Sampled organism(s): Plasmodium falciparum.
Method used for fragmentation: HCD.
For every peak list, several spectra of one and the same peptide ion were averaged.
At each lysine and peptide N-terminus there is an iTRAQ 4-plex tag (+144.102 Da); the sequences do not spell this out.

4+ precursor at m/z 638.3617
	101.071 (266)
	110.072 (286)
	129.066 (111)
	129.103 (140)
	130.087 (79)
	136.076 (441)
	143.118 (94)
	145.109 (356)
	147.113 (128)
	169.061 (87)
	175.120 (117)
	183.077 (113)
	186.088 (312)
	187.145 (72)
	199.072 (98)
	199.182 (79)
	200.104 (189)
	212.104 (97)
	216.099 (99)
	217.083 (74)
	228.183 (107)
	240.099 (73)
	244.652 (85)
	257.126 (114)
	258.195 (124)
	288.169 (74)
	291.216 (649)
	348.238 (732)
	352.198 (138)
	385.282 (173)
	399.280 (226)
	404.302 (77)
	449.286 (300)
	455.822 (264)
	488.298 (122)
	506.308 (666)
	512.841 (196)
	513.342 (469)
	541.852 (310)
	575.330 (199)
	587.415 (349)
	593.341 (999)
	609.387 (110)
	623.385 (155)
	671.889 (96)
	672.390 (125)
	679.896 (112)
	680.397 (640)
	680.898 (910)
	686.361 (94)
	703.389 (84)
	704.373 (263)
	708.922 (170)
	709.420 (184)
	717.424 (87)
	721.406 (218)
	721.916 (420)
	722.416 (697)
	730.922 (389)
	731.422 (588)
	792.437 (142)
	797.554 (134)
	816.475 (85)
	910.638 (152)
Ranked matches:
#1 GIKPILNGYDTIGQAQSGTGK | 0.99
Bond coverage: 13 of 20
What each peak is:
* 101.071 = imm Q
* 136.076 = imm Y
* 145.109 = intact tag
* 186.088 = internal GQ
* 199.072 = internal DT-H2O
* 200.104 = internal QA
* 216.099 = internal QS
* 217.083 = internal DT
* 244.652 = y4-H2O^2
* 257.126 = internal GQA
* 288.169 = y5-H2O^2
* 291.216 = y1
* 348.238 = y2
* 352.198 = y6-H2O^2
* 399.280 = b5^2
* 449.286 = y3
* 455.822 = b6^2
* 488.298 = y4-H2O
* 506.308 = y4
* 512.841 = b7^2
* 575.330 = y5-H2O
* 587.415 = b3
* 593.341 = y5
* 671.889 = b10-NH3^2
* 672.390 = b10-NH3^2 M+1
* 680.397 = b10^2
* 680.898 = b10^2 M+1
* 703.389 = y6-H2O
* 704.373 = y6-NH3
* 721.406 = y6
* 721.916 = b11-H2O^2
* 722.416 = b11-NH3^2
* 730.922 = b11^2
* 731.422 = b11^2 M+1
* 792.437 = y7
* 797.554 = b5
* 910.638 = b6